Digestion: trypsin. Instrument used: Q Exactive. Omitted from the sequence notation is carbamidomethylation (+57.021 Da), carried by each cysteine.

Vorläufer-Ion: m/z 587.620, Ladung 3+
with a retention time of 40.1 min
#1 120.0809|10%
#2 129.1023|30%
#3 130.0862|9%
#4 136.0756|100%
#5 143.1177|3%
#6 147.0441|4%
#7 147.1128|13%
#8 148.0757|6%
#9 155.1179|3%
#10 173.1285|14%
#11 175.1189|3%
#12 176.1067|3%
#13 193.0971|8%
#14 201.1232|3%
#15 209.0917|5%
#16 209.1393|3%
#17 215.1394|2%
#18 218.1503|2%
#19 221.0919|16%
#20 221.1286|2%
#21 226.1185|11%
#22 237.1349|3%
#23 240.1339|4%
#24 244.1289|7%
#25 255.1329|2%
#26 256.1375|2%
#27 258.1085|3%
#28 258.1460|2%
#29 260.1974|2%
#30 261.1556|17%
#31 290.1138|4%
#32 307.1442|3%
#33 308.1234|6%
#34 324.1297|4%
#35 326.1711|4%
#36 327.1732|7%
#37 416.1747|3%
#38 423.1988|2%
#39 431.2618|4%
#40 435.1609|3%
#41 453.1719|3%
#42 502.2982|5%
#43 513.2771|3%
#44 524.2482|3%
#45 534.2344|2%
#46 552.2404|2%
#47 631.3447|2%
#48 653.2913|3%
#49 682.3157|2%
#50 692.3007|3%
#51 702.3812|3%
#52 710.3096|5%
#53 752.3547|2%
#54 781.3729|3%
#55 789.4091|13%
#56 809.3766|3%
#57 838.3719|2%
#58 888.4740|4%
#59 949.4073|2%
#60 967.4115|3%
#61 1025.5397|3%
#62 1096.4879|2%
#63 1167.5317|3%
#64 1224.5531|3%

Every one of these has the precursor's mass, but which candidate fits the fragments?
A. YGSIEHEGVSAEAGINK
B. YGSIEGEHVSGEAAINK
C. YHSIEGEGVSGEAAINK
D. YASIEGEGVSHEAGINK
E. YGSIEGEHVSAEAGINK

E fits best. Matched b and y ion counts: 10 for A, 9 for B, 5 for C, 5 for D and 12 for E.

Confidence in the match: confident, 99%
Peak annotations: y1-H2O 129.1023 | y1-NH3 130.0862 | imm. Y 136.0756 | y1 147.1128 | int SI-CO 173.1285 | a2 193.0971 | int SI 201.1232 | int HV-CO 209.1393 | b2 221.0919 | int HV 237.1349 | int GSI-H2O 240.1339 | y2-NH3 244.1289 | int EAG 258.1085 | int GSI 258.1460 | y2 261.1556 | b3-H2O 290.1138 | b3 308.1234 | int GEH 324.1297 | int GEHV 423.1988 | y4 431.2618 | int EGEH 453.1719 | y5 502.2982 | y10²⁺ 513.2771 | y6 631.3447 | y7 702.3812 | y8 789.4091 | y9 888.4740 | y10 1025.5397